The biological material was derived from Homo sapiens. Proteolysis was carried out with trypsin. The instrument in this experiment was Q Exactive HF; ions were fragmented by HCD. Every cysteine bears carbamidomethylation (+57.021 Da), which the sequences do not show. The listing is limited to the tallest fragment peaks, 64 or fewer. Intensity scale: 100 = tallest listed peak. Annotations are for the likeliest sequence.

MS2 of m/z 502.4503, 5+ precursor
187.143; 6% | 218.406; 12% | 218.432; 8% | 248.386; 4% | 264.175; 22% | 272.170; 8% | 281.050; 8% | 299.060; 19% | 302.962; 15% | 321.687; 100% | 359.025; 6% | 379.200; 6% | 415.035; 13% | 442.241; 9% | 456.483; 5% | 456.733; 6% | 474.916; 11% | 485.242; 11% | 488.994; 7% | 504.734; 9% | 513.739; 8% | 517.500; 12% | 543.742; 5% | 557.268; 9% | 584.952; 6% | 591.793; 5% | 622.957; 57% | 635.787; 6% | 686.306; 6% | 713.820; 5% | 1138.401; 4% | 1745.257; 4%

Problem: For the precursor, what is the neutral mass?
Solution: The m/z less the proton mass (1.00728), all multiplied by 5, is 2507.215 Da.

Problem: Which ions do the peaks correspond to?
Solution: y2 +PR = 272.17 | y4++ +RV = 264.18 | y5++ +D = 321.69 | y6++ +D = 379.20 | y8++ +PD = 485.24 | y12+++ = 474.92 | b4 = 442.24 | b5 +D = 557.27 | b6 +E = 686.31 | b9++ +DRE = 543.74 | b11++ +PS = 635.79 | b16+++ = 622.96

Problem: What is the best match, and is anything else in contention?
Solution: RLGDDEDREPSLRPDDDRVPR (high, 99%)

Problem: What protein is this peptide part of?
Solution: Eukaryotic translation initiation factor 3 subunit A (EIF3A, Q14152), residues 939 to 959.

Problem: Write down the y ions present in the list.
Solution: y2, y4, y5, y6, y8 and y12.